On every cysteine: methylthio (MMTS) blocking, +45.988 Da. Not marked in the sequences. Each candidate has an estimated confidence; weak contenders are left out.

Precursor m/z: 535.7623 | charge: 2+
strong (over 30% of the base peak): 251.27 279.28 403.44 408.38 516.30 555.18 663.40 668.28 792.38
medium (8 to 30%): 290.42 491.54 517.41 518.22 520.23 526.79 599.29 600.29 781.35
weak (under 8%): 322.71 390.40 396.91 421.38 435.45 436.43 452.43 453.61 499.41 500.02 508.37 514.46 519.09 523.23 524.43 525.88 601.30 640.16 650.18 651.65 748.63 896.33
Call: DYEFILDR, probability 0.99
Mods: none | Molecular formula: C49H71N11O16 | Monoisotopic mass: 1069.5080 Da | Mass error: +1.9 ppm | Cleavages seen: 6 of 7 | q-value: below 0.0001 | Source protein: 28S ribosomal protein S22, mitochondrial (BEMITA_LOCUS3825, A0A9P0A5I6) | Residues: 201-208 | Neutral mass: 1069.510 Da | Residues whose order the peaks leave open: D1-Y2
Peak assignments: 279.28: b2; 396.91: y6^2; 516.30: y4; 517.41: y4 iso1; 526.79: precursor-H2O^2; 555.18: b4; 663.40: y5; 668.28: b5; 781.35: b6; 792.38: y6; 896.33: b7

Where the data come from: Sample source (organism): Bemisia tabaci. Recorded for this sample: material: whole adult insects; medium: cotton seedlings. Digestion protease: trypsin. Instrument of acquisition: LTQ Orbitrap Velos. Low-resolution MS/MS; allow 0.5 m/z on fragment masses.